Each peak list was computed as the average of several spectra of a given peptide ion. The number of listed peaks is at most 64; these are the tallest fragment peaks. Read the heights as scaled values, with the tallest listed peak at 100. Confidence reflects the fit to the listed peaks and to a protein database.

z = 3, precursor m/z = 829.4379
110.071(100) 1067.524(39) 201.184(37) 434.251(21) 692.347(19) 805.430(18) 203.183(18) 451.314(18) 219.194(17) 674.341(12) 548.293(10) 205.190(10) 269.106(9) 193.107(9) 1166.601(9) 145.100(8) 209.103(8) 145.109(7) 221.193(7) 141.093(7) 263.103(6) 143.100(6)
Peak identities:
451.314: y1+ +K[+304.2054]
434.251: b1+ +[+304.2054]-E
548.293: b2+ +N
692.347: b4+ +GS
805.430: b5+ +L
1067.524: b7+ +FD
1166.601: b8+ +V
674.341: b4-H2O+
209.103: int(AH)
263.103: int(FD)
269.106: int(HM)
110.071: immonium H
Candidate: [+304.2054]-ENGSLFDVAHMC[+57.0215]GLSLK[+304.2054]
Estimated confidence: probable, 90%
Alternatives: n/a
Monoisotopic mass: 2485.2919 Da
Source protein: Aminomethyltransferase, mitochondrial (GDCST, O65396)
Residues whose order the peaks leave open: G3-S4, F6-D7, A9-L16

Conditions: Sample from Arabidopsis thaliana. The data were collected using HCD fragmentation.